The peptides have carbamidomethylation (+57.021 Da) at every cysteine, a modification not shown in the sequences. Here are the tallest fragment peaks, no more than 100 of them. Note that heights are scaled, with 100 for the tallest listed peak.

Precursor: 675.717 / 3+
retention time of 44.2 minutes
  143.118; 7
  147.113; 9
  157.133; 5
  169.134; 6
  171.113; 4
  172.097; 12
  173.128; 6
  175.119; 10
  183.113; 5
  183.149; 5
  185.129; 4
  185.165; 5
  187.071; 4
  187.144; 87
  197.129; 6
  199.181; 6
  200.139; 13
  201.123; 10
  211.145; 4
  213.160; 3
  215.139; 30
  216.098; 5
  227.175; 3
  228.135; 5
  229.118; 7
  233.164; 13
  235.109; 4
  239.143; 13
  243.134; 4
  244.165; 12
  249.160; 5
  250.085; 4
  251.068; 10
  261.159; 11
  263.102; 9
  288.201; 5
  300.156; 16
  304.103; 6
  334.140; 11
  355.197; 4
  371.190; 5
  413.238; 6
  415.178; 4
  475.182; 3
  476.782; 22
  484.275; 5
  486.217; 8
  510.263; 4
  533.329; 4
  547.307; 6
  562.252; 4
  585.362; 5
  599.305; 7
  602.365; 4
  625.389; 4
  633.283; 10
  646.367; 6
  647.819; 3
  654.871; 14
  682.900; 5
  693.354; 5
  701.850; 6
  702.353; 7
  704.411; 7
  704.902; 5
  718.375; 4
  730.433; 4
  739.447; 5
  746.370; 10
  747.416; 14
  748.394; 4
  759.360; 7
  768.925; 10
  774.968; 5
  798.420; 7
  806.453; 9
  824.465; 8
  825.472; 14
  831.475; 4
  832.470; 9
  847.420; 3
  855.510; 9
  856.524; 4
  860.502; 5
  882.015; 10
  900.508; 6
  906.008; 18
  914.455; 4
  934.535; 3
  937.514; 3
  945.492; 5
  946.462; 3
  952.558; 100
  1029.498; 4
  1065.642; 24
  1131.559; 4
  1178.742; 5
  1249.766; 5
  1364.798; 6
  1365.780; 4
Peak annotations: 147.113 is y1, 855.510 is y7, 952.558 is y8, 476.782 is y8^2, 1065.642 is y9, 533.329 is y9^2, 1178.742 is y10, 1249.766 is y11, 625.389 is y11^2, 1364.798 is y12, 682.900 is y12^2, 739.447 is y13^2, 774.968 is y14^2, 832.470 is y15^2, 906.008 is y16^2, 215.139 is b2, 847.420 is b8, 934.535 is y8-H2O, 730.433 is y13-H2O^2, 197.129 is b2-H2O, 759.360 is b7-NH3, 187.144 is a2, 157.133 is int. AL-CO, 183.149 is int. LP-CO, 185.129 is int. AL, 187.071 is int. N(+0.98)A, 199.181 is int. IL-CO, 201.123 is int. LD-CO, 211.145 is int. LP, 227.175 is int. IL, 229.118 is int. LD, 233.164 is int. LF-CO, 235.109 is int. FN(+0.98)-CO, 261.159 is int. LF, 263.102 is int. FN(+0.98), 300.156 is int. N(+0.98)AL, 334.140 is int. FN(+0.98)A, 371.190 is int. ALDA, 413.238 is int. LDAI
Interpretation: TLFN(+0.98)ALDAILPPERPTKK, 98%
Mods: deamidation on N4
Calculated monoisotopic mass: 2024.1306 Da
Explained intensity: 56%
Bonds covered: 11 of 17
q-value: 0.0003
Measured neutral mass: 2024.129 Da
Order not shown by the fragments: T1-L2, P12-K17

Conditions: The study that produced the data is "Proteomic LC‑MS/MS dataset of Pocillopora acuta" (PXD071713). Species: Pocillopora acuta. Sample conditions: material: whole larvae (pool of 10); time: planula larva. The proteins underwent trypsin digestion. Recorded with HCD fragmentation (instrument: Q Exactive HF).